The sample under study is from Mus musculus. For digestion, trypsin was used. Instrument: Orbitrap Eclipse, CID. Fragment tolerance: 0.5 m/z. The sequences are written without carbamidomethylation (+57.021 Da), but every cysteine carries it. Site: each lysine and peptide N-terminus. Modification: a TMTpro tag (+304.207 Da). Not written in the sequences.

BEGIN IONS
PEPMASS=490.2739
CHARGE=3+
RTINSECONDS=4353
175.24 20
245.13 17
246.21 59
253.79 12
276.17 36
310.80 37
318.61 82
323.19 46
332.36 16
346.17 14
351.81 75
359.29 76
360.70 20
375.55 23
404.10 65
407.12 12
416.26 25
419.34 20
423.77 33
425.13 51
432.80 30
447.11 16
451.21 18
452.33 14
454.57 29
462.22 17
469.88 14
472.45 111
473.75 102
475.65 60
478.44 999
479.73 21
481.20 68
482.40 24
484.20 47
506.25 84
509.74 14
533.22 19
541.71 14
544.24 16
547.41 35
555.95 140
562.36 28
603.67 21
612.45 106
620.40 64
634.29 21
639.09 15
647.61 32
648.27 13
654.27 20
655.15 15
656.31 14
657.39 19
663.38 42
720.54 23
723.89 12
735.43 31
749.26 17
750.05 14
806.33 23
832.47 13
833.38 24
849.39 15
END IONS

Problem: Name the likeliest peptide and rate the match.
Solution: LGSTGENFLAR (99%)

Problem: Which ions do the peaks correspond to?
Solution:
* 175.24 = y1
* 246.21 = y2
* 359.29 = y3
* 506.25 = y4
* 620.40 = y5
* 310.80 = y5 2+
* 562.36 = b3
* 663.38 = b4
* 720.54 = b5
* 555.95 = b8 2+
* 612.45 = b9 2+
* 473.75 = b7-H2O 2+ or b7-NH3 2+

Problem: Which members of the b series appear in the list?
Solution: b3, b4, b5, b8 and b9.

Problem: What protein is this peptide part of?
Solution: Alpha-methylacyl-CoA racemase (Amacr, O09174), residues 37 to 47.

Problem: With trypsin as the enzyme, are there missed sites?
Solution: There are none.

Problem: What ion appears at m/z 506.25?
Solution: The annotation at m/z 506.25 is y4, which stands for the last 4 residues (FLAR), charge 1+.